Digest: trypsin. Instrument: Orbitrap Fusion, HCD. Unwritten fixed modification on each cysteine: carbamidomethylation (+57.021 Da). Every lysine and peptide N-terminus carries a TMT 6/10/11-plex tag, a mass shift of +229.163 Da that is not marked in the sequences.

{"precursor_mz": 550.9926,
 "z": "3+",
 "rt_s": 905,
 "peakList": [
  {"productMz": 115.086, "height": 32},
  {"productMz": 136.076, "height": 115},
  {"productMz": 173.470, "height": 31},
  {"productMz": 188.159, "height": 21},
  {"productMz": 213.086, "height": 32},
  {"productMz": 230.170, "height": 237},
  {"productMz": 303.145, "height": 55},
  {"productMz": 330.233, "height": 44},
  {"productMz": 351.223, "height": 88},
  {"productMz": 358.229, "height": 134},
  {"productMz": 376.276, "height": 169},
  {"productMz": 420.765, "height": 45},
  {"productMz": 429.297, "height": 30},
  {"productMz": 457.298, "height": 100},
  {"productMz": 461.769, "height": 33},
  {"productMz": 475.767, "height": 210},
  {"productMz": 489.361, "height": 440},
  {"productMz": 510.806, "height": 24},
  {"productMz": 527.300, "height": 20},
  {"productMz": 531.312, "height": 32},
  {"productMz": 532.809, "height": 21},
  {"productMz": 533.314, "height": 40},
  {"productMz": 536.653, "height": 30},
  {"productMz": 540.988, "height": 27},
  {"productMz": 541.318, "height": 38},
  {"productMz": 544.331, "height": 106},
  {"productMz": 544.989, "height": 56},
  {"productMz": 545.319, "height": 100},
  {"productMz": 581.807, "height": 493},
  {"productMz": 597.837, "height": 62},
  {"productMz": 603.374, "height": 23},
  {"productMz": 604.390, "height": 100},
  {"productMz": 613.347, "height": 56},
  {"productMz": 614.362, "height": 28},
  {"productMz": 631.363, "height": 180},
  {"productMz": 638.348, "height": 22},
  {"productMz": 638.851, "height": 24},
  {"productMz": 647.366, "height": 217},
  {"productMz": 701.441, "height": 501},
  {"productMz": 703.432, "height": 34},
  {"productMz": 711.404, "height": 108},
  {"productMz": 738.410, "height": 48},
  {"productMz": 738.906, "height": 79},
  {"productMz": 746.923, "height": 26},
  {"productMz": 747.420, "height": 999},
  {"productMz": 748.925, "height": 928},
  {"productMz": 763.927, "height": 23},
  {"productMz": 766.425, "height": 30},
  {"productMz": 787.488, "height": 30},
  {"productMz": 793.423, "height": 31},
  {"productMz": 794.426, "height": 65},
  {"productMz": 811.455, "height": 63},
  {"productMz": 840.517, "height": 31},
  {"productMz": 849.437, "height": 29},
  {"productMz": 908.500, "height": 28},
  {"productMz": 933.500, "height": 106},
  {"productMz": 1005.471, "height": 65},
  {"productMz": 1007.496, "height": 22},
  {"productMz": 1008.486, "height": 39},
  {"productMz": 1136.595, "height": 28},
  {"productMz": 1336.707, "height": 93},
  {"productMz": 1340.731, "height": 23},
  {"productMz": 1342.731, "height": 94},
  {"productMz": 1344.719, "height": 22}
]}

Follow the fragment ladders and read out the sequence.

Precursor: m/z 550.9926; charge: 3+; neutral mass: 1649.956 Da.

Reading the y ions from the C-terminus, with water plus a proton (19.018) as the start:
y1 376.276: +357.258 = K(+229.16)
y2 489.361: +113.085 = L/I
y3 604.390: +115.029 = D
y4 701.441: +97.051 = P
Remaining mass between the last y ion and MH+: 949.52 = an unread stretch

From the N-terminus, the b series, with one proton (1.007) as its origin:
b1 358.229: +357.222 = Q with the terminal +229.16
b2 457.298: +99.069 = V
b3 544.331: +87.033 = S
b4 631.363: +87.032 = S
b5 794.426: +163.063 = Y

From b 794.426, y 701.441 and the neutral mass: 156.10 = R

With a calculated mass of 1649.951 Da, QVSSYRPDLK is the matched peptide. Telling L from I takes more than these masses.

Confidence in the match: 99%
Fragment matches:
701.441  y_4
581.807  b_8++
489.361  y_2
230.170  tag ion
647.366  y_9++
475.767  b_6++
631.363  b_4
376.276  y_1
358.229  b_1
136.076  immonium Y
544.331  b_3
933.500  b_6-NH3
457.298  b_2
545.319  p-NH3+++
604.390  y_3
351.223  y_4++
794.426  b_5
597.837  y_8++
544.989  p-H2O+++
613.347  b_4-H2O
420.765  y_5-NH3++
330.233  a_1
213.086  internal-PD
840.517  y_5-NH3
510.806  y_6++
638.851  b_9++ isotope
638.348  b_9++
527.300  b_3-NH3